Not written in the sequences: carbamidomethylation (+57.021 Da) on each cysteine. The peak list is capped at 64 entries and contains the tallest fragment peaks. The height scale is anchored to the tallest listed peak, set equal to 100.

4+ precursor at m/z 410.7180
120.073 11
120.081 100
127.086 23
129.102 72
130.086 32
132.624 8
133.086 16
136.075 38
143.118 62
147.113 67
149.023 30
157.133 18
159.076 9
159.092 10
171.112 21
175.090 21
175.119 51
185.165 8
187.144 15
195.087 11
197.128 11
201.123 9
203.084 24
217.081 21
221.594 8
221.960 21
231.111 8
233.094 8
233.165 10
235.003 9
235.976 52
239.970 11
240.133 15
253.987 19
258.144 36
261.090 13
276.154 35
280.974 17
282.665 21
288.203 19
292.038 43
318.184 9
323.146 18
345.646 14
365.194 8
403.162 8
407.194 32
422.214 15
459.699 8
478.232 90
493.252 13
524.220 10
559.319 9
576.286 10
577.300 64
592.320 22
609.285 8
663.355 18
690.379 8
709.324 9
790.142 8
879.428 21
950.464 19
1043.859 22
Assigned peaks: y1-H2O+ 129.102, y1-NH3+ 130.086, a2+ 143.118, y1+ 147.113, b2+ 171.112, y2-H2O+ 258.144, y2+ 276.154, internal-GHQ 323.146, b4+ 365.194, y3+ 407.194, internal-GHQV 422.214, y4+ 478.232, b5+ 493.252, y5+ 577.300, b6+ 592.320, b7+ 663.355, y6+ 690.379, b9+ 879.428, b10+ 950.464
Assignment: GLGHQVATDALVAMEK (0.99)
Mods: none
Formula: C70H118N20O23S
Calculated mass: 1638.8399 Da
Error: +1.8 ppm
Matched intensity: 44%
Cleavages seen: 12 of 15
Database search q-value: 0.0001
Precursor neutral mass: 1638.843 Da
Order not fixed by the main ion series: G1-L2, G3-H4, T8-D9

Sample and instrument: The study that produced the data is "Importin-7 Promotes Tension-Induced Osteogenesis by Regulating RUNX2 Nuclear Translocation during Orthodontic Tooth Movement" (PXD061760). The sample is from Rattus norvegicus. Experimental condition: material: bone marrow mesenchymal stem cells (lysate); pull-down: anti-IPO7 antibody; extract: immunoprecipitate. Proteins were proteolysed with trypsin. The instrument in this experiment was Q Exactive. Fragments with a clear isotope pattern were recalculated as singly charged ions.